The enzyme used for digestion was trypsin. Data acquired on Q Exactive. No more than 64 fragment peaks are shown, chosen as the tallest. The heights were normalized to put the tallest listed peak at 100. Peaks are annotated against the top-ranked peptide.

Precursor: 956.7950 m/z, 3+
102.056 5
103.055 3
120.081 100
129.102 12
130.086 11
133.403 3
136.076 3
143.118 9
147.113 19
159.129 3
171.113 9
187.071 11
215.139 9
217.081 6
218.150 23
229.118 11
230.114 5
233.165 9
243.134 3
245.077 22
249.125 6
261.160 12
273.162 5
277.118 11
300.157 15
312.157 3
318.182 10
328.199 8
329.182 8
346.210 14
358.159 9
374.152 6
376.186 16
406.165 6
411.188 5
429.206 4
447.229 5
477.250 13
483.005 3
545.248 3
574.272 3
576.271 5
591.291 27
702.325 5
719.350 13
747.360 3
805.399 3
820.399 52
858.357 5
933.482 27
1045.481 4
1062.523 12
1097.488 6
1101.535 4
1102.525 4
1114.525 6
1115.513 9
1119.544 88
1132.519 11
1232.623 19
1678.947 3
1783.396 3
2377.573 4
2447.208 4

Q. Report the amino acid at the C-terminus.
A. Lysine (K)

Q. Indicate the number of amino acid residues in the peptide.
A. It contains 26 residues.

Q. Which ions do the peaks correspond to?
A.
y1	147.113
y2	218.150
y3	346.210
y4	477.250
y5	591.291
y6	719.350
y7	820.399
y8	933.482
y9	1062.523
y10	1119.544
y11	1232.623
b2	171.113
b3	318.182
b4	447.229
b5	576.271
b11	1132.519
y1-18	129.102
y1-17	130.086
y3-18	328.199
y3-17	329.182
y5-17	574.272
y6-17	702.325
y10-18	1101.535
y10-17	1102.525
b8-17	858.357
b11-18	1114.525
b11-17	1115.513
a2	143.118
int(GE)	187.071
int(LT)	215.139
int(DE-28)	217.081
int(LD)	229.118
int(TQ)	230.114
int(LF-28)	233.165
int(EI)	243.134
int(DE)	245.077
int(FE-28)	249.125
int(LF)	261.160
int(FE)	277.118
int(EIG)	300.157
int(LDE)	358.159
int(QNM)	374.152
int(FLD)	376.186
E immonium	102.056
F immonium	120.081

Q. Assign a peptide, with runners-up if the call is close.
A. GLFEEANNGSIFLDEIGELTQNMQAK
Confidence in the match: 99%

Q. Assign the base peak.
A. m/z: 120.081 | Ion: F immonium | Description: the immonium ion of phenylalanine

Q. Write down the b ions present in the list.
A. b2, b3, b4, b5 and b11.

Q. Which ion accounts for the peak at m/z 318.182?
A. Peak at m/z 318.182, assigned b3: the first 3 residues (GLF), charge 1+.

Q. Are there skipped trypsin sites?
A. There are none.